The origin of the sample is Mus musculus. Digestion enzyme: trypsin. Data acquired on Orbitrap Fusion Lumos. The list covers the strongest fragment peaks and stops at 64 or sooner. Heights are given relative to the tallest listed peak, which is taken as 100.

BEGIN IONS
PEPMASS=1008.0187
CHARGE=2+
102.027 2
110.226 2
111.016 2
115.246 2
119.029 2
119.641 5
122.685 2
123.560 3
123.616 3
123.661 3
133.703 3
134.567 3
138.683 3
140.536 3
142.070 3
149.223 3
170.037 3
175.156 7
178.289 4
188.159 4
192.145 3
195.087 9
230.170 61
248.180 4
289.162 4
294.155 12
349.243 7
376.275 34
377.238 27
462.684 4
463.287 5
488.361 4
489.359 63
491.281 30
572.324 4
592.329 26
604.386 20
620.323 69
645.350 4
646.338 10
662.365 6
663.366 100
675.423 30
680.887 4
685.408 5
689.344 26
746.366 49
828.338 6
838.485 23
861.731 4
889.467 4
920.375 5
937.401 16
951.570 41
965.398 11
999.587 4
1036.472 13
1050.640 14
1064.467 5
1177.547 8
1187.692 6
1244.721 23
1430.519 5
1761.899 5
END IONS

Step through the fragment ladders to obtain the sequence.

The precursor, m/z 1008.0187 with charge state 2+, has neutral mass 2014.023 Da.

y series | from C-terminus | start H2O + H+ (19.018):
y1 376.275: +357.257 = K(+229.16)
y2 489.359: +113.084 = L/I
y3 604.386: +115.027 = D
y4 675.423: +71.037 = A
y5 838.485: +163.062 = Y
y6 951.570: +113.085 = L/I
y7 1050.640: +99.070 = V
y8 1187.692: +137.052 = H
y9 1244.721: +57.029 = G
The gap from the last y ion to the whole peptide (MH+) is 770.31, which corresponds to an open gap

In the b series, reading runs from the N-terminus and begins at a proton (1.007):
b1 377.238: +376.231 = F with the terminal +229.16
b2 491.281: +114.043 = N
b3 620.323: +129.042 = E
b? 828.338: +208.015 = an open gap
b? 965.398: +137.060 = H
b? 1064.467: +99.069 = V
b? 1177.547: +113.080 = L/I

Joining the ladders at b 620.323 and y 1244.721: 150.99 = C(+47.98)

Record: peptide [TMT6plex]-FNEC[Trioxidation]GHVLYADIK[TMT6plex], matched; mass 2014.024 Da, calculated. The ladders do not distinguish L from I.

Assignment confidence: highly likely
Assigned peaks:
  620.323 b3
  489.359 y2
  230.170 cleaved tag
  951.570 y6
  376.275 y1
  675.423 y4
  491.281 b2
  377.238 b1
  592.329 a3
  838.485 y5
  1244.721 y9
  604.386 y3
  937.401 a6
  1050.640 y7
  1036.472 a7
  294.155 GHV internal
  965.398 b6
  195.087 GH internal
  1177.547 b8
  349.243 a1
  1187.692 y8
  828.338 b5
  463.287 a2
  1064.467 b7